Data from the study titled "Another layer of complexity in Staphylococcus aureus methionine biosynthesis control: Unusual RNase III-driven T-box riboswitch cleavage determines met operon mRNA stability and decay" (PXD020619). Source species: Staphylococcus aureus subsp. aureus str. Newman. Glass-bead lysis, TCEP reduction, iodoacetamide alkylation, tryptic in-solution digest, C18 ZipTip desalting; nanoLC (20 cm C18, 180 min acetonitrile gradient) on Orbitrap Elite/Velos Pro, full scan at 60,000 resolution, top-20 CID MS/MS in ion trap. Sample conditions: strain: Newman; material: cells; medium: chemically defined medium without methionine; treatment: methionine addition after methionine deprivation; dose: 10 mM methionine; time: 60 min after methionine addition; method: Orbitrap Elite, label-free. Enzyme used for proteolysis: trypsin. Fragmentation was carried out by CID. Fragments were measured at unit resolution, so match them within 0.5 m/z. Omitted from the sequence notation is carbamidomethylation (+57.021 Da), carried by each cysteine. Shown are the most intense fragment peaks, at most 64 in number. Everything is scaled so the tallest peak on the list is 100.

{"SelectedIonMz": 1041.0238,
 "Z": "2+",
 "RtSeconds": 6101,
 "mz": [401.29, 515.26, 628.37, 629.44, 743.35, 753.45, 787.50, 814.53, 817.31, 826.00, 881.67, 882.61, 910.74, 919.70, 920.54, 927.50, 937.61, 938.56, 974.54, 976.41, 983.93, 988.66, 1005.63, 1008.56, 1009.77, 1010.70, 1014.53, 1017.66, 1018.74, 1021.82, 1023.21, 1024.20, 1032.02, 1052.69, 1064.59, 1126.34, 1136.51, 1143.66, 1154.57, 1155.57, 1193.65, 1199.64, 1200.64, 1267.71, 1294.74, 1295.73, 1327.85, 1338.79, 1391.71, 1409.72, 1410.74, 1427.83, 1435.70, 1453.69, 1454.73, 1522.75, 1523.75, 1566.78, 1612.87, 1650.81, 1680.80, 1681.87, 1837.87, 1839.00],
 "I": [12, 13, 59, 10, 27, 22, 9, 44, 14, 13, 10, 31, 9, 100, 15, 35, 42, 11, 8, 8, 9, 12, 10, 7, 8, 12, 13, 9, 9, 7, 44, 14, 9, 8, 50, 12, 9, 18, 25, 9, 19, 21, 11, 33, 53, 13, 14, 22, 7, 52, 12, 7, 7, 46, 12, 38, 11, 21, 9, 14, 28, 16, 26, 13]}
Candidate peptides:
* GPYLQLDTEHLADLNPER, 99%
Formula: C91H141N25O31; Error: +5.0 ppm; Bond coverage: 13 of 17; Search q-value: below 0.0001; Taxon: Staphylococcus aureus; Measured neutral mass: 2080.033 Da; Order not shown by the fragments: G1-Y3, P16-R18
Fragment assignments: 401.29 [y3] | 515.26 [y4] | 628.37 [y5] | 629.44 [y5 M+1] | 743.35 [y6] | 787.50 [b7] | 814.53 [y7] | 826.00 [y14++] | 882.61 [y15++] | 927.50 [y8] | 1032.02 [parent-H2O++] | 1064.59 [y9] | 1136.51 [b10-H2O] | 1154.57 [b10] | 1155.57 [b10 M+1] | 1193.65 [y10] | 1267.71 [b11] | 1294.74 [y11] | 1295.73 [y11 M+1] | 1338.79 [b12] | 1391.71 [y12-H2O] | 1409.72 [y12] | 1410.74 [y12 M+1] | 1435.70 [b13-H2O] | 1453.69 [b13] | 1454.73 [b13 M+1] | 1522.75 [y13] | 1523.75 [y13 M+1] | 1566.78 [b14] | 1650.81 [y14] | 1680.80 [b15] | 1681.87 [b15 M+1]